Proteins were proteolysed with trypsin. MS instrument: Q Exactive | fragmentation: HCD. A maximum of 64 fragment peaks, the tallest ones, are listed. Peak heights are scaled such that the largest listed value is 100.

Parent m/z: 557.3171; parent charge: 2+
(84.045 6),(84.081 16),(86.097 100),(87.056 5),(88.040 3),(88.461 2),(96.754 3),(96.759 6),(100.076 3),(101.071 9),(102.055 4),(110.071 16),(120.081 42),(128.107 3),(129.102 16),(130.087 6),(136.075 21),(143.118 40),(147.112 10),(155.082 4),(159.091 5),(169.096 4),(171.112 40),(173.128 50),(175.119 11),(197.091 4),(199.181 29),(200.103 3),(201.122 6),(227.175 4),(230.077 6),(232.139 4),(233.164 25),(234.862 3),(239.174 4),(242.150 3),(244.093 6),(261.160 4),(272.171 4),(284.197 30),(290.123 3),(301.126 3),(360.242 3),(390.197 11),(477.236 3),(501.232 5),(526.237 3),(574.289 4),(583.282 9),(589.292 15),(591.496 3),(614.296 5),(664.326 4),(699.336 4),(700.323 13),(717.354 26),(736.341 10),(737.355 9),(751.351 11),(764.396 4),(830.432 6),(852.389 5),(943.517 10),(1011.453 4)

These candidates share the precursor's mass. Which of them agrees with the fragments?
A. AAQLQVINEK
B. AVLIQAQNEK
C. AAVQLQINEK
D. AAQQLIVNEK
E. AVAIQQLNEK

Best fit: B
Matched b and y fragment ions: 2 for A, 8 for B, 3 for C, 2 for D and 5 for E.

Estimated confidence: 99%
Fragment matches:
imm(L/I): 86.10
b2: 171.11
a2: 143.12
b3: 284.20
internal LI-CO: 199.18
y6: 717.35
y1-H2O: 129.10
imm(K-NH3): 84.08
y5: 589.29
y6-NH3: 700.32
y3: 390.20
y1: 147.11
y8: 943.52
imm(Q): 101.07
y7: 830.43
imm(E-H2O): 84.05
y1-NH3: 130.09
internal NE: 244.09
imm(N): 87.06
y4-NH3: 501.23
imm(E): 102.06
y6-H2O: 699.34
internal LI: 227.18
internal IQ: 242.15
internal QA: 200.10